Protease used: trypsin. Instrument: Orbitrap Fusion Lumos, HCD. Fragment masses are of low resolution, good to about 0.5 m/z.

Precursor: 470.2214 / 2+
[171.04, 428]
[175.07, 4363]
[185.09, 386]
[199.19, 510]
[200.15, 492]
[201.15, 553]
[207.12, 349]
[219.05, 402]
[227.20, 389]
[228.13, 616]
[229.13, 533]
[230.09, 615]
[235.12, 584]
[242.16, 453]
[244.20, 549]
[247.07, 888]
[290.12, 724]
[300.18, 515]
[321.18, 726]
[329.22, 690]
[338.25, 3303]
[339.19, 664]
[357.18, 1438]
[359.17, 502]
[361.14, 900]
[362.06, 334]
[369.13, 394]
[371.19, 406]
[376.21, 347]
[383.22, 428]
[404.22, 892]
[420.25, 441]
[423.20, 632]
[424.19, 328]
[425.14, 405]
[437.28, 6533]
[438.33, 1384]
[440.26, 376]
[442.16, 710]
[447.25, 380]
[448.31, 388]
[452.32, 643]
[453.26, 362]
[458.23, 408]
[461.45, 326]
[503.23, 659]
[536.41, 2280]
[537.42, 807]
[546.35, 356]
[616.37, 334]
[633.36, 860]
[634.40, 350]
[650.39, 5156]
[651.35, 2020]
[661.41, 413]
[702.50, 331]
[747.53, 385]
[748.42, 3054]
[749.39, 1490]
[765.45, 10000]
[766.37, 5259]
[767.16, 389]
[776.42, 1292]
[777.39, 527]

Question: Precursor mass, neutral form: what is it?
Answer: 938.428 Da, the result of (m/z minus 1.00728) times 2.

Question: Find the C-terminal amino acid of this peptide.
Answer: R = arginine.

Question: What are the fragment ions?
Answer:
mz,ion
338.25,y2 +YR
437.28,y3 +V
536.41,y4 +V
650.39,y5 +N
765.45,y6 +D
290.12,b2 +(carb)-MD
404.22,b3 +N
503.23,b4 +V
321.18,y2-NH3
420.25,y3-NH3
633.36,y5-NH3
376.21,a3
175.07,b1 or y1
748.42,y6-NH3 or b6-NH3
438.33,y3 isotope
537.42,y4 isotope
634.40,y5-NH3 isotope
651.35,y5 isotope
766.37,y6 isotope

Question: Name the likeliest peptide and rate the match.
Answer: (carb)-MDNVVYR
Certainty: 90%

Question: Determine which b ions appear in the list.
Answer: b2, b3 and b4.

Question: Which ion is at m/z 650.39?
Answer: Identity of m/z 650.39: y5 - the last 5 residues (NVVYR), charge 1+.

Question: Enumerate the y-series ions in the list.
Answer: y2, y3, y4, y5 and y6.